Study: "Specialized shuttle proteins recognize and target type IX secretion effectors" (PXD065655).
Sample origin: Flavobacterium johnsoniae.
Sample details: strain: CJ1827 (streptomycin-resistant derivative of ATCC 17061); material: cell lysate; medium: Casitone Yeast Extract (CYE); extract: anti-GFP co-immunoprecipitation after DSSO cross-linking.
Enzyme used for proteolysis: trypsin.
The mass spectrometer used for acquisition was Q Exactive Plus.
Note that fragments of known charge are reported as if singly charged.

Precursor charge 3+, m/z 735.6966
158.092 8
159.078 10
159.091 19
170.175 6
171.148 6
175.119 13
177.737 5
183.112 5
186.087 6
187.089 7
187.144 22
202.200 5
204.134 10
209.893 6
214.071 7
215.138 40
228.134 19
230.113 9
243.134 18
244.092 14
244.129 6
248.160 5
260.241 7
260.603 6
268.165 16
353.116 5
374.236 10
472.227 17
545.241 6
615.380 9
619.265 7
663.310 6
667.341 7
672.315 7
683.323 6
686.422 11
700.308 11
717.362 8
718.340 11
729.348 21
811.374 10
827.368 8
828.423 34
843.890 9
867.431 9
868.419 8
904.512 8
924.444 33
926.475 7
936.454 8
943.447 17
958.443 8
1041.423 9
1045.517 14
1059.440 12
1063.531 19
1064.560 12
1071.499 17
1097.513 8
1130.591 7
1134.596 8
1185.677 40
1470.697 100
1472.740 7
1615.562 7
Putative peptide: KGTNAEGAVDQAS[+27.9949]FDAGIANIK (40%); alternatively anything else (60%)
Observed mass: 2204.068 Da
Annotated peaks: internal GAV at 228.13 | internal DAG at 244.09 | y3 at 374.24 | b10(2+) at 472.23 | y6 at 615.38 | y7 at 686.42 | b8 at 729.35 | b9 at 828.42 | y17(2+) at 867.43 | b10 at 943.45 | y10-18 at 1045.52 | y10 at 1063.53 | b11 at 1071.50 | y11 at 1134.60